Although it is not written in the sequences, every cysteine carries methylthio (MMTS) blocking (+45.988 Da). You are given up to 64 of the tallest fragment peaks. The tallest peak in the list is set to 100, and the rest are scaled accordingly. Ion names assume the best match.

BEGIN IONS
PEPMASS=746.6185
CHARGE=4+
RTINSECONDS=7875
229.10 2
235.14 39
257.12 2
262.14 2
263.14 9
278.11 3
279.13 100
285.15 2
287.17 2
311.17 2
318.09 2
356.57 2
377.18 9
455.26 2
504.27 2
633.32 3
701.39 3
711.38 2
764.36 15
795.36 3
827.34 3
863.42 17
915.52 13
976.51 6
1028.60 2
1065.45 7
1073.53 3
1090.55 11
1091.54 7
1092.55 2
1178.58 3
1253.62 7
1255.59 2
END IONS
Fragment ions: int. PM at 229.10, a2 at 235.14, int. NAA at 257.12, y2 at 262.14, b2 at 263.14, int. YN at 278.11, int. VNA at 285.15, int. TGK at 287.17, int. SDD at 318.09, b3 at 377.18, y4 at 504.27, y5 at 633.32, y6 at 764.36, y7 at 863.42, y8 at 976.51, y9-NH3 at 1073.53, y9 at 1090.55, y10 at 1253.62
Ranking:
  YVNAATGKPAPMISDDVYNIVMENKDK	strong
Modifications: none; Monoisotopic mass: 2982.4467 Da; Mass error: -0.6 ppm; Explained intensity: 47%; Bond coverage: 10 of 26; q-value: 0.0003; Protein match: Ribonucleoside-diphosphate reductase large chain 1 (RNR1, P21524); Location: 104-130; Taxon: Saccharomyces cerevisiae; Observed mass: 2982.445 Da

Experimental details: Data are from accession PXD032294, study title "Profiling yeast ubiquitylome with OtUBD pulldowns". The sample originates from Saccharomyces cerevisiae. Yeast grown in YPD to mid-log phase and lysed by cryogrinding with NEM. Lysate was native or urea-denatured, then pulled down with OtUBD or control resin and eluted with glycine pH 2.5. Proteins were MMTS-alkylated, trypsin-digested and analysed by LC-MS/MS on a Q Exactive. Conditions of this sample: material: whole cell lysate, affinity pulldown eluate; medium: YPD; time: mid-exponential phase. The proteins underwent trypsin digestion. Mass spectrometer used: Q Exactive.